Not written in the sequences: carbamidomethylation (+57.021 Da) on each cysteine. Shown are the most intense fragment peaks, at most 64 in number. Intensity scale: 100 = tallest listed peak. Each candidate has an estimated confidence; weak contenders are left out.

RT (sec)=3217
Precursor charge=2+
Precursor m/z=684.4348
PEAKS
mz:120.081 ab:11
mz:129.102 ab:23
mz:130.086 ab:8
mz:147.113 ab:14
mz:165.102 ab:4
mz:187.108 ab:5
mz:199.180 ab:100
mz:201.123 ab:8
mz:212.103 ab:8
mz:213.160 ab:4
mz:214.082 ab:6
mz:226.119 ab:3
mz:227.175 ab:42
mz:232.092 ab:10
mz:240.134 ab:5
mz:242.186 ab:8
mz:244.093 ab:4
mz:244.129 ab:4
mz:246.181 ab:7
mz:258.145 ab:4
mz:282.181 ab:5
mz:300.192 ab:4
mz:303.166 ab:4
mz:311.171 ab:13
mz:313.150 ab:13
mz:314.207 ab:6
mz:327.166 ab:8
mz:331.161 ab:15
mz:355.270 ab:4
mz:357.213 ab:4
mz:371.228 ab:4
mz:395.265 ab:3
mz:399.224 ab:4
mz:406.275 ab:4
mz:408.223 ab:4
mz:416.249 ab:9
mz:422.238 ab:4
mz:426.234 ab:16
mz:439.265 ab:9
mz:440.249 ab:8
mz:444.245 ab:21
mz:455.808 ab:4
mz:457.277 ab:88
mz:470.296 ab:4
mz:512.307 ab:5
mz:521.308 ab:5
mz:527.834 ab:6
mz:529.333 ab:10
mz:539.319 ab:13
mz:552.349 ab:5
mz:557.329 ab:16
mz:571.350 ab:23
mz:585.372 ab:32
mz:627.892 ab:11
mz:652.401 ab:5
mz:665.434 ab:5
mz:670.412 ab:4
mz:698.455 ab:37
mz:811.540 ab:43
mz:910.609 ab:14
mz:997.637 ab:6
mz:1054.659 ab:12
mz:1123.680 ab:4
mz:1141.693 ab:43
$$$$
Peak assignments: 199.180 = a2; 457.277 = y4; 811.540 = y7; 1141.693 = y11; 227.175 = b2; 698.455 = y6; 585.372 = y5; 571.350 = y11^2; 129.102 = y1-18; 557.329 = b6; 331.161 = int SGSV; 910.609 = y8; 147.113 = y1; 539.319 = b6-18; 311.171 = int PNV; 1054.659 = y10; 627.892 = y12^2; 529.333 = a6; 232.092 = int SGS; 439.265 = y4-18; 130.086 = y1-17; 440.249 = b5-18; 242.186 = int LK; 212.103 = int PN; 201.123 = int LS; 246.181 = y2; 997.637 = y9; 314.207 = b3; 527.834 = y10^2; 214.082 = int SGS-18; 652.401 = b7-18; 240.134 = int LSG-18; 282.181 = int SVI-18; 187.108 = int SV; 371.228 = b4; 244.129 = int GSV; 213.160 = int VI; 406.275 = y7^2; 357.213 = int GSVI; 258.145 = int LSG; 300.192 = int SVI; 1123.680 = y11-18; 455.808 = y8^2; 670.412 = b7; 355.270 = int ILK; 226.119 = int GSV-18
Putative peptide: ILSGSVILKPNVK
Assignment confidence: very strong, 99%
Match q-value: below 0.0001 | Protein: Flavin-containing monooxygenase (LOC127350568, A0A8C4DID8) | Organism: Dicentrarchus labrax | Stretches of unproven order: P10-N11

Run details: This one is from Dicentrarchus labrax. European seabass juveniles were fed plant-based diets with four dietary methionine levels (0.77%, 1%, 1.36% and 1.66% w/w; 1% is the reference diet) for 85 days in triplicate tanks. Liver proteomes of three fish per tank (nine per diet) were compared by label-free shotgun proteomics to assess the hepatic response to methionine supplementation. Conditions of this sample: material: liver; time: 85 days of feeding. Digest: trypsin. Run on Q Exactive.